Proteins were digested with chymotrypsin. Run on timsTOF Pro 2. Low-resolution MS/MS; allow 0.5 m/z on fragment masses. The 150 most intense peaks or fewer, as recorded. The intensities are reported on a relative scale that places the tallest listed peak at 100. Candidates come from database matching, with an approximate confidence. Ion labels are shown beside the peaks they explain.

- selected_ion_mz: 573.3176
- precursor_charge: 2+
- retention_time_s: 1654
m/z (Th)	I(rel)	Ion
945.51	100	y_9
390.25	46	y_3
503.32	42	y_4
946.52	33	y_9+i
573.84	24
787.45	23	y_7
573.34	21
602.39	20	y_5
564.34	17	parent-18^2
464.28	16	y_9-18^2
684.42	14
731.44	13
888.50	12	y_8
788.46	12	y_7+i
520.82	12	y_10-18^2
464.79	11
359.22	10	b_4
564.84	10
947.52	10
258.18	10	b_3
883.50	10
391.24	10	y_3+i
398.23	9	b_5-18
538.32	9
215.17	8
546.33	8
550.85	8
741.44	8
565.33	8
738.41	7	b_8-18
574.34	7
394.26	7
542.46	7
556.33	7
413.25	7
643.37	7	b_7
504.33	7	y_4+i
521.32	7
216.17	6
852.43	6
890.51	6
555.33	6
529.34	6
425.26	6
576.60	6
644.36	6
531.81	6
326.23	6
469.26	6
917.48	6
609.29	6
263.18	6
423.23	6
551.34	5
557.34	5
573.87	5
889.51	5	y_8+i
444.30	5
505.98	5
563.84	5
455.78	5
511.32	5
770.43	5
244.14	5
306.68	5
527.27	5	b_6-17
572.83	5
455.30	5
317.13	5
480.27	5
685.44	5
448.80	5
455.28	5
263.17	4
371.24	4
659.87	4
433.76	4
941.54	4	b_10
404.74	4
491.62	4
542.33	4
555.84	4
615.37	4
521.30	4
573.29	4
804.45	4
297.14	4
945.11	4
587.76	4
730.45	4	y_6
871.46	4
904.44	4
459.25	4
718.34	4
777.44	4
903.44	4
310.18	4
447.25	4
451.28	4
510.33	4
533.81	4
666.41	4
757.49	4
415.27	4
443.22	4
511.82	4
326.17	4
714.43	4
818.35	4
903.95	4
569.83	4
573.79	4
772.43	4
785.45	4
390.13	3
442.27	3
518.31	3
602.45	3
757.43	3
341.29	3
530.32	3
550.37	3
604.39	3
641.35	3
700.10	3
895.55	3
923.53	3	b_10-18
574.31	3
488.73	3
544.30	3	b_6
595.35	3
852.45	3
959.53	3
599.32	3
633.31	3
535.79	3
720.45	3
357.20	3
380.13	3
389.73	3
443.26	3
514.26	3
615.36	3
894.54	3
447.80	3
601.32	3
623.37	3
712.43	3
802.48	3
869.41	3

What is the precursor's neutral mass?
Mass (neutral) 1144.621 Da, computed as (m/z − 1.00728) × 2.

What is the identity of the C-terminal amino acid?
Tryptophan, W.

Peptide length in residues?
Residues: 11.

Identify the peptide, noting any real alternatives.
SLGTGQVIKGW, confident, 99%

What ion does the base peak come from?
The annotation at m/z 945.51 is y_9, which stands for the last 9 residues (GTGQVIKGW), charge 1+.

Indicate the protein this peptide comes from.
Peptidyl-prolyl cis-trans isomerase FKBP2 (FKBP2, P26885), residues 79 to 89.

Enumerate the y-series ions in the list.
y3, y4, y5, y6, y7, y8 and y9.

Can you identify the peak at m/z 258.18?
m/z 258.18 is labelled b_3, which refers to the first 3 residues (SLG), charge 1+.